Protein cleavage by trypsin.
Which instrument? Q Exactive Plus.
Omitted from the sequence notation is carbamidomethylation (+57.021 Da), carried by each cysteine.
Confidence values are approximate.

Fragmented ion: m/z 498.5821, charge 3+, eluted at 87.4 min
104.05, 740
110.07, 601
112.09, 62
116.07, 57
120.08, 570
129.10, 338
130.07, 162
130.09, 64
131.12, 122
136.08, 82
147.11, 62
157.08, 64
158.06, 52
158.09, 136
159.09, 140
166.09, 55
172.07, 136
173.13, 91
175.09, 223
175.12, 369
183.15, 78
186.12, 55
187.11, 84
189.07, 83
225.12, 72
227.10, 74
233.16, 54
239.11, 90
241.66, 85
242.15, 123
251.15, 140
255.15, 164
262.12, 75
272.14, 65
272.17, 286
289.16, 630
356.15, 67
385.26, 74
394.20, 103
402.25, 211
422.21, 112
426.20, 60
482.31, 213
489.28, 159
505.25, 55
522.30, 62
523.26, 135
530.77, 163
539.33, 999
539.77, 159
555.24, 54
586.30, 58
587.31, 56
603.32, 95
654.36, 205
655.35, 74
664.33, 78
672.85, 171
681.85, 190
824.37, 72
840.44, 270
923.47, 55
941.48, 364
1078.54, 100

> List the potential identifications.
MGNLHTWDGPLPR (very strong, 99%)

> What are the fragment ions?
imm. M = 104.05, imm. H = 110.07, imm. R-NH3 = 112.09, y1-NH3 = 158.09, imm. W = 159.09, internal GN = 172.07, y1 = 175.12, b2 = 189.07, internal HT = 239.11, y4(2+) = 241.66, internal LH = 251.15, y2-NH3 = 255.15, y2 = 272.17, y3 = 385.26, internal GNLH = 422.21, y4 = 482.31, y5-NH3 = 522.30, y9-H2O(2+) = 530.77, y5 = 539.33, y9(2+) = 539.77, b10(2+) = 555.24, y10-H2O(2+) = 587.31, y6 = 654.36, y12-H2O(2+) = 672.85, y12(2+) = 681.85, y7 = 840.44, y8-H2O = 923.47, y8 = 941.48, y9 = 1078.54

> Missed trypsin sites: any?
Zero.

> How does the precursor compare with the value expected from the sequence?
The error is 0.0 ppm relative to the theoretical m/z of 498.5821.

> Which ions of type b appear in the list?
b2 and b10.